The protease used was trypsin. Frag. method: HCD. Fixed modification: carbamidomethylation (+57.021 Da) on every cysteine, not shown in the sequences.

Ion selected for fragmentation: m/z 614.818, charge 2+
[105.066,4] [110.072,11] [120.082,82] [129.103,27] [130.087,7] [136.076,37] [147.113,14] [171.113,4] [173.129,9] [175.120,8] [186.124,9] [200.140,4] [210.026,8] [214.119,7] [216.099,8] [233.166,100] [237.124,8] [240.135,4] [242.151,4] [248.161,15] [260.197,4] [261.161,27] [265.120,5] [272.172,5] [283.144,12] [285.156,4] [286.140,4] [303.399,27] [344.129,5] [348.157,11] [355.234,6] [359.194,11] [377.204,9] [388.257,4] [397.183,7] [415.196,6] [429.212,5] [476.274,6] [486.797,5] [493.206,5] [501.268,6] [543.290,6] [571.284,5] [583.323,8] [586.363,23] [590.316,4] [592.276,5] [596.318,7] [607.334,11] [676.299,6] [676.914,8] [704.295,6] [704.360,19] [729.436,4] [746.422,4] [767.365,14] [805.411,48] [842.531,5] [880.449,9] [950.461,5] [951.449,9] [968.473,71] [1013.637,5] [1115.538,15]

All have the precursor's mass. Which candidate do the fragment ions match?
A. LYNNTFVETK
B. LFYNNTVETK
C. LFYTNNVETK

LFYTNNVETK (C).

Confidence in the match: 99%
Fragment annotation:
- imm. F, 120.08
- y1-H2O, 129.10
- y1-NH3, 130.09
- imm. Y, 136.08
- y1, 147.11
- int NV-CO, 186.12
- int NV, 214.12
- int TN, 216.10
- a2, 233.17
- int YT-CO, 237.12
- y2, 248.16
- b2, 261.16
- int YT, 265.12
- y3-H2O, 359.19
- y3, 377.20
- int TNNV, 429.21
- y4, 476.27
- int YTNN, 493.21
- y5, 590.32
- y6, 704.36
- y7, 805.41
- y8-H2O, 950.46
- y8-NH3, 951.45
- y8, 968.47
- y9, 1115.54